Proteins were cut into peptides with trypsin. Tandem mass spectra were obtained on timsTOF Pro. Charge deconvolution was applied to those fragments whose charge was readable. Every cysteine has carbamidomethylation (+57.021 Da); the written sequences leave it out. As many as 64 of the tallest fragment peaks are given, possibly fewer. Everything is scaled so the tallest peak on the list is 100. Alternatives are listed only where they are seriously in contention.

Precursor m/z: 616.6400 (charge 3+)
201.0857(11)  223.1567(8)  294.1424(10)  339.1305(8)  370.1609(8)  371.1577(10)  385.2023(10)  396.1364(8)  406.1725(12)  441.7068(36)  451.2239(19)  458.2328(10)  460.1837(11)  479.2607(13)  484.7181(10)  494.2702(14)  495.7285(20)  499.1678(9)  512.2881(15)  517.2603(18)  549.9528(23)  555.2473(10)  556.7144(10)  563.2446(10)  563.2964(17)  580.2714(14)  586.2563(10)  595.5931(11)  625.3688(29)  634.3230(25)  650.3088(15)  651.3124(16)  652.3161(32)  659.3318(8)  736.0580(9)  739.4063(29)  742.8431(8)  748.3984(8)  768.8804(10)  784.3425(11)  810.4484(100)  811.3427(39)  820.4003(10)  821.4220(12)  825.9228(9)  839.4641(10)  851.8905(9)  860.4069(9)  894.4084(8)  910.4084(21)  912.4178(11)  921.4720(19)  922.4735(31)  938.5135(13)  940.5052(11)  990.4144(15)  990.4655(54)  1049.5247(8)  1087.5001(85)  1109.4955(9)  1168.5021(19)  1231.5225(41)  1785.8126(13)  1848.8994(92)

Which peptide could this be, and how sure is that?
AELHEACVQANLHLDK, 0.99

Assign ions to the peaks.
{"y4": 512.2881, "y5": 625.3688, "y6": 739.4063, "y7": 810.4484, "y8": 938.5135, "b2": 201.0857, "b4": 451.2239, "b5": 580.2714, "b6": 651.3124, "b7": 811.3427, "b7(2+)": 406.1725, "b8": 910.4084, "b10": 1109.4955, "b10(2+)": 555.2473, "y4-18": 494.2702, "y8-17": 921.4720, "int(EACV)": 460.1837, "int(LHLD)": 479.2607}

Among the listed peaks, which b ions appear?
b2, b4, b5, b6, b7, b8 and b10.

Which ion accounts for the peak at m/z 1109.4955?
mz=1109.4955; ion=b10; description=the first 10 residues (AELHEACVQA), charge 1+